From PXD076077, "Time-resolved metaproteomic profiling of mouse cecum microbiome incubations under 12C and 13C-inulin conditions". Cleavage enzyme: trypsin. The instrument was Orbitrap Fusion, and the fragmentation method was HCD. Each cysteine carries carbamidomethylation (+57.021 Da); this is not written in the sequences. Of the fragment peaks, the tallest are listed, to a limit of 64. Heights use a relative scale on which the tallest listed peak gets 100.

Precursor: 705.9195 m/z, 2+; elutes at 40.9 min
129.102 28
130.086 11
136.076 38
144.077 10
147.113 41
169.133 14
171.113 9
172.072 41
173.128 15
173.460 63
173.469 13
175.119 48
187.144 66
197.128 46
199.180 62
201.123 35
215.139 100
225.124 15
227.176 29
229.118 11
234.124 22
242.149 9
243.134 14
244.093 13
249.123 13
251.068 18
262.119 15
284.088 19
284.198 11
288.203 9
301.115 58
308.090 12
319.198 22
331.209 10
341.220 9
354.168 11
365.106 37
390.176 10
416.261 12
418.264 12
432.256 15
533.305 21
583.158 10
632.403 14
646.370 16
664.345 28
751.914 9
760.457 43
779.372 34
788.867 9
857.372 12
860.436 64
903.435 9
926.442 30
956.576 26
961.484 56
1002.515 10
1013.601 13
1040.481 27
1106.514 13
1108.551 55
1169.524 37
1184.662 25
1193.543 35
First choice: LLGNGPVGATIVTAK
Probability: 99%
Modifications: none
Molecular formula: C63H111N17O19
Precursor error: +0.2 ppm
Bond coverage: 9 of 14
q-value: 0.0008
Precursor neutral mass: 1409.824 Da
Residues whose order the peaks leave open: P6-V7, G8-A9, T10-I11, T13-A14
Fragment ions: y1-H2O 129.102; y1-NH3 130.086; y1 147.113; a2 199.180; y2-NH3 201.123; b2 227.176; b3 284.198; y3 319.198; y4 418.264; y6 632.403; y8 760.457; y10 956.576; y11 1013.601; y13 1184.662